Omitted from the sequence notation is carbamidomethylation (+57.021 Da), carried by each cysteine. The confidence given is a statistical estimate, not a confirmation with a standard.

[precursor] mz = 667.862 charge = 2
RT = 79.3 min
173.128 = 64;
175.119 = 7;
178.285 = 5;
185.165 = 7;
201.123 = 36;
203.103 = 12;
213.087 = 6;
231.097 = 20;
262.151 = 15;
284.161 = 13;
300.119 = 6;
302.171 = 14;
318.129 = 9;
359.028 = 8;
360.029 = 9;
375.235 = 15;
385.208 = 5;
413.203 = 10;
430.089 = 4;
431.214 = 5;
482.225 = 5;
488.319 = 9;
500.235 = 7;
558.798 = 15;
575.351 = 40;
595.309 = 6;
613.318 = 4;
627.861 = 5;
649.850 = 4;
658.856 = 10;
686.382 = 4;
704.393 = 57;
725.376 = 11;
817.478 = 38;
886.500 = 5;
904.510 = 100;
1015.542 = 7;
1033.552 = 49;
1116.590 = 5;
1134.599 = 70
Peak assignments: y1+ (175.119); y2+ (262.151); y3+ (375.235); y4+ (488.319); y5+ (575.351); y6+ (704.393); y7+ (817.478); y8+ (904.510); y9+ (1033.552); y10+ (1134.599); b2+ (201.123); b3+ (302.171); b4+ (431.214); y6-H2O+ (686.382); y8-H2O+ (886.500); y9-H2O+ (1015.542); y10-H2O+ (1116.590); y10-H2O++ (558.798); b3-H2O+ (284.161); b4-H2O+ (413.203); b5-H2O+ (500.235); b6-H2O+ (613.318); a2+ (173.128); parent-H2O++ (658.856); int. TE-CO (203.103); int. TE-H2O (213.087); int. TE (231.097); int. TES-H2O (300.119); int. TES (318.129)
Hits:
1. SLTESLESILSR: 0.99
Modified residues: none; Chemical formula: C56H99N15O22; Monoisotopic mass: 1333.7089 Da; Matched intensity: 90%; Backbone bonds with an ion: 10 of 11; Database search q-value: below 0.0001; Precursor neutral mass: 1333.709 Da; Stretches of unproven order: S1-L2

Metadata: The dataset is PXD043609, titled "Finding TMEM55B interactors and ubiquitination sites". The biological source of the sample is Homo sapiens. The study asks how the lysosomal protein TMEM55B coordinates cellular responses to oxidative stress. GFP-tagged TMEM55B (wild type or the PPXY-motif mutant P66A) was immunoprecipitated from U2OS cells treated with or without sodium arsenite, and the interactors and ubiquitination sites of TMEM55B were identified by mass spectrometry. The sample: strain: U2OS; material: cells; genotype: overexpression of TMEM55B-GFP; extract: GFP immunoprecipitation, gel bands. The digestion used trypsin. Peptides were fragmented with HCD and the spectra were recorded on Orbitrap Fusion Lumos.